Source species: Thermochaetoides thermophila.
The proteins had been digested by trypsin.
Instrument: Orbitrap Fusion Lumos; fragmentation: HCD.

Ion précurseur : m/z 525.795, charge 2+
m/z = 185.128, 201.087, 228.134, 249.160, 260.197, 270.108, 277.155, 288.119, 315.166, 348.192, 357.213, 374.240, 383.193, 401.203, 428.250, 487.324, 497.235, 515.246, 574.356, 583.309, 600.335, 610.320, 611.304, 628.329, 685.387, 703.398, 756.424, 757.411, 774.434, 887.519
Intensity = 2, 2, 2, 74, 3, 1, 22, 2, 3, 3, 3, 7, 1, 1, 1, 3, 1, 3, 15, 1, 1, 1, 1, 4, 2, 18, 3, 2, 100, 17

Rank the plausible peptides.
YLAESLNLK - 0.99

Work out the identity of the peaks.
mz,ion
260.197,y2
374.240,y3
487.324,y4
574.356,y5
703.398,y6
774.434,y7
887.519,y8
277.155,b2
348.192,b3
357.213,y3-NH3
685.387,y6-H2O
756.424,y7-H2O
757.411,y7-NH3
249.160,a2
185.128,internal LA
201.087,internal AE
228.134,internal LN
270.108,internal AES-H2O
288.119,internal AES
315.166,internal SLN
401.203,internal LAES
428.250,internal SLNL

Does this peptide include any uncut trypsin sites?
Missed cleavages: none.

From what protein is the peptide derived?
t-SNARE coiled-coil homology domain-containing protein (CTHT_0060980, G0SF67, Chaetomium thermophilum), residues 347 to 355.

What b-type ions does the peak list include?
b2 and b3.

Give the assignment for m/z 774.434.
The ion observed at m/z 774.434 is y7. It represents the last 7 residues (AESLNLK), charge 1+.